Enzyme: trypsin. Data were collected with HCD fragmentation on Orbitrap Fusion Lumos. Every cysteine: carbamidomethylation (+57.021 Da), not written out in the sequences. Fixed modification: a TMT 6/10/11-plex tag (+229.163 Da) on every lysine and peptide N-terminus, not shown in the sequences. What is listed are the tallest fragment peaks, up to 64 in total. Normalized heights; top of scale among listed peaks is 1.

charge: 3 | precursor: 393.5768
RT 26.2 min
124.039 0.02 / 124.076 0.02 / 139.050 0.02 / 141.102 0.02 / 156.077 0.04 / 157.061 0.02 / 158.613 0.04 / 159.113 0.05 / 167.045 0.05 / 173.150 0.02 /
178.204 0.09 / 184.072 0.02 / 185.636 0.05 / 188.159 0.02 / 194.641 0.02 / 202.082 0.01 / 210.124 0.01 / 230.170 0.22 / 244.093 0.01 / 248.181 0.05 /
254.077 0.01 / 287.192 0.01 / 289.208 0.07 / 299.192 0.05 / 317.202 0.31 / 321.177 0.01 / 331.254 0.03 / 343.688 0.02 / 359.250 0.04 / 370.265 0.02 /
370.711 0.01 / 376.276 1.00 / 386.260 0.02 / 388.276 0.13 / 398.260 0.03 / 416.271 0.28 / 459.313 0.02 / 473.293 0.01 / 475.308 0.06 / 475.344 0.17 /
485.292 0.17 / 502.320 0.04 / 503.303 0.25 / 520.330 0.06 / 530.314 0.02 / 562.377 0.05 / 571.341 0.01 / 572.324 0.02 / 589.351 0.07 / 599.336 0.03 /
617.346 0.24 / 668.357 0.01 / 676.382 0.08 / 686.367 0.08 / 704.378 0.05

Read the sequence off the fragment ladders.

The precursor appears at m/z 393.5768 with charge 3+; its neutral mass is 1177.709 Da.

The y-ion series, read from the C-terminus, with a start of 19.018 (water plus a proton):
y1 376.276: +357.258 = K(+229.16)
y2 475.344: +99.068 = V
y3 562.377: +87.033 = S
The last y ion falls 616.34 short of MH+, which corresponds to residues not identified by this step

b ions, from the N-terminus, starting at a proton (1.007):
b1 317.202: +316.195 = S with the terminal +229.16
b2 416.271: +99.069 = V
b3 503.303: +87.032 = S
b4 617.346: +114.043 = N
b5 704.378: +87.032 = S
From the end of the b ladder to the whole peptide (MH+, less water): 456.33 = a gap that may be K(+229.16) + V (this step gives no order)

Matched peptide: SVSNSVK. Calculated mass: 1177.707 Da.

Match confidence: 99%
Labelled peaks:
- y1, 376.28
- y2, 475.34
- y3, 562.38
- b1, 317.20
- b2, 416.27
- b3, 503.30
- b4, 617.35
- b5, 704.38
- y1-NH3, 359.25
- b2-H2O, 398.26
- b3-H2O, 485.29
- b4-H2O, 599.34
- b5-H2O, 686.37
- a1, 289.21
- a2, 388.28
- a3, 475.31
- a4, 589.35
- a5, 676.38
- SN-H2O internal, 184.07
- SN internal, 202.08
- intact tag, 230.17